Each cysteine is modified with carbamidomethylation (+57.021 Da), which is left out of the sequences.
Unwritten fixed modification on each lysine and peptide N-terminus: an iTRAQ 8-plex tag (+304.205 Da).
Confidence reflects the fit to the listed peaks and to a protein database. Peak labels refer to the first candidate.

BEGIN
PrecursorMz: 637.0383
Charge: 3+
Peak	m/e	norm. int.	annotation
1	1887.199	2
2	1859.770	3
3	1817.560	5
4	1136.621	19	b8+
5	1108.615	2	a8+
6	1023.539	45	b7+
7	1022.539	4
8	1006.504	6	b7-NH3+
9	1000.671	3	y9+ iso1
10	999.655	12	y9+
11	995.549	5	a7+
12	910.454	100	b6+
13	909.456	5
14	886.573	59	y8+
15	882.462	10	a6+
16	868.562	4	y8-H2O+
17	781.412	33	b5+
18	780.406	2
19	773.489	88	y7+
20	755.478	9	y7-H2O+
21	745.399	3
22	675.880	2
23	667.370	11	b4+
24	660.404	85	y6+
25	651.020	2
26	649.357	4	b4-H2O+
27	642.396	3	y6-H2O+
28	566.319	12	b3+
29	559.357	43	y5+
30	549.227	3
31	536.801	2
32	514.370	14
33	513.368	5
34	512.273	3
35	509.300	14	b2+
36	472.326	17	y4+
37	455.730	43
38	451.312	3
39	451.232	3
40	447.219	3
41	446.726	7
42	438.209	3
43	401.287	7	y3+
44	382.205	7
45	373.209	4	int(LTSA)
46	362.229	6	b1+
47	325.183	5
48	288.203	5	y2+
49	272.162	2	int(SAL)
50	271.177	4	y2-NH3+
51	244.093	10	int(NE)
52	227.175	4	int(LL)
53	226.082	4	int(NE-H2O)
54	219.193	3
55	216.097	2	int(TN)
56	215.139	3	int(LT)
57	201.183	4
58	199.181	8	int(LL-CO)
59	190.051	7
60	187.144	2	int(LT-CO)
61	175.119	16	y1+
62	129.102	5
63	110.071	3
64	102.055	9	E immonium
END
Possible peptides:
  GFGTNELLLTSALIR, 99%
Calculated mass: 1908.0987 Da
Intensity explained: 81%
Measured neutral mass: 1908.093 Da

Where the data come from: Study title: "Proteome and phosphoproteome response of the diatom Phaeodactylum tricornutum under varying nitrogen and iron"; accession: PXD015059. The sample was sourced from Phaeodactylum tricornutum. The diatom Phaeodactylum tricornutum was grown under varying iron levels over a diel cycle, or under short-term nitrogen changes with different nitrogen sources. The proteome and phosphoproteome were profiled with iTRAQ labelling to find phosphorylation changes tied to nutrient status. Experimental condition: material: cells; fraction: fraction 2. The experiment used LTQ Orbitrap Velos as its mass spectrometer.